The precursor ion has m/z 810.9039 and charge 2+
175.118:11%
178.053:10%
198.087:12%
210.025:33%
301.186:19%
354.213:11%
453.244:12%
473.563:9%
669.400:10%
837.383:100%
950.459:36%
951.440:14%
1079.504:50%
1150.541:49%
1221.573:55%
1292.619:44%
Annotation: y_8 = 837.383 | y_12 = 1221.573 | y_10 = 1079.504 | y_11 = 1150.541 | y_13 = 1292.619 | y_9 = 950.459 | b_3-H2O = 198.087 | b_6-H2O = 453.244 | y_1 = 175.118
Shortlist:
- GTGIAAAELGYQAGADR [90%]
Mods: none | Precursor mass error: +1.8 ppm | Explained intensity: 78% | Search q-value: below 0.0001 | Source protein: 2-isopropylmalate synthase (leuA, A0A9R0P722) | Organism: Amycolatopsis mediterranei | Precursor neutral mass: 1619.793 Da | Order not shown by the fragments: G1-I4, G10-D16

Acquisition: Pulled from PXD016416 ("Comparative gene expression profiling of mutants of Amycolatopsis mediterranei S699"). Source organism: Amycolatopsis mediterranei S699. Conditions of this sample: material: cells. The protease here was trypsin. Instrument for these spectra: Q Exactive.